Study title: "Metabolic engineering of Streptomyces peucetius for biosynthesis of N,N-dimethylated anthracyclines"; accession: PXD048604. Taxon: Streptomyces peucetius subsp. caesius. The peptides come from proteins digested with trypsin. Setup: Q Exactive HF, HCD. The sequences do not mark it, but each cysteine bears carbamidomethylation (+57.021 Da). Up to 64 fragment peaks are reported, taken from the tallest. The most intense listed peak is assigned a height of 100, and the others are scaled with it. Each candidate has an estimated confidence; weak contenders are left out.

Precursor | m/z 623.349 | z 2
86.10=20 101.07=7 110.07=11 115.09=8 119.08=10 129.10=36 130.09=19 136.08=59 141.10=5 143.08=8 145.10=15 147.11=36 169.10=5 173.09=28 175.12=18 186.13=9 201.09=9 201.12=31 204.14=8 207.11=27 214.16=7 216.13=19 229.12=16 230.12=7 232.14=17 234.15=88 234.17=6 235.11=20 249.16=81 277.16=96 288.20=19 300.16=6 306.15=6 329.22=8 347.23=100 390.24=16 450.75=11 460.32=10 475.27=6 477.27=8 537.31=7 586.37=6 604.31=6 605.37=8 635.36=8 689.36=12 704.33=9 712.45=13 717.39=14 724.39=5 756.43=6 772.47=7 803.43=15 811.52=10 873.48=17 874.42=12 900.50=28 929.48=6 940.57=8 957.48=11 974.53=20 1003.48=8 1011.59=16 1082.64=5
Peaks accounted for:
147.11  y1
204.14  y2
712.45  y7
811.52  y8
940.57  y9
1011.59  y10
1082.64  y11
235.11  b2
306.15  b3
929.48  b9
129.10  y1-H2O
130.09  y1-NH3
186.13  y2-H2O
207.11  a2
300.16  internal-AEV
86.10  immonium L/I
136.08  immonium Y
Candidate: YAAEVARPALGK
Assignment confidence: 90%